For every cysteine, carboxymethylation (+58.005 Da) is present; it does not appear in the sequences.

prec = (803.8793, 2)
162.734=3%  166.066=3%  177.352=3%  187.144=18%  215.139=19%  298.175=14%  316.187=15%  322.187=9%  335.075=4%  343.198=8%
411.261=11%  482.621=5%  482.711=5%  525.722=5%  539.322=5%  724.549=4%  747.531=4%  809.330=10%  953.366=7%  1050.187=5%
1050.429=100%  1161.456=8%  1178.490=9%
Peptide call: TITLQPGSPCNDFR
Confidence in the match: 0.99
Mods: only the fixed ones
Calculated monoisotopic mass: 1605.7457 Da
Error: -1.0 ppm
Cleavages seen: 6 of 13
Source protein: Disintegrin and metalloproteinase domain-containing protein 10 (Adam10, O35598)
Measured neutral mass: 1605.744 Da
Order taken from the database: T1-I2, P6-S8, P9-D12, F13-R14
Marked peaks: 187.14 a2, 215.14 b2, 298.18 b3-H2O, 316.19 b3, 322.19 y2, 343.20 TLQ internal, 411.26 b4-H2O, 525.72 y9^2, 539.32 b5-H2O, 809.33 y6, 1050.43 y9, 1161.46 y10-NH3, 1178.49 y10

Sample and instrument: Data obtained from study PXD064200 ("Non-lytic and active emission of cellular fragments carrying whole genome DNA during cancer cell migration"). In terms of species, the sample is from Mus musculus. The proteins underwent trypsin digestion. Instrument used: Orbitrap Fusion.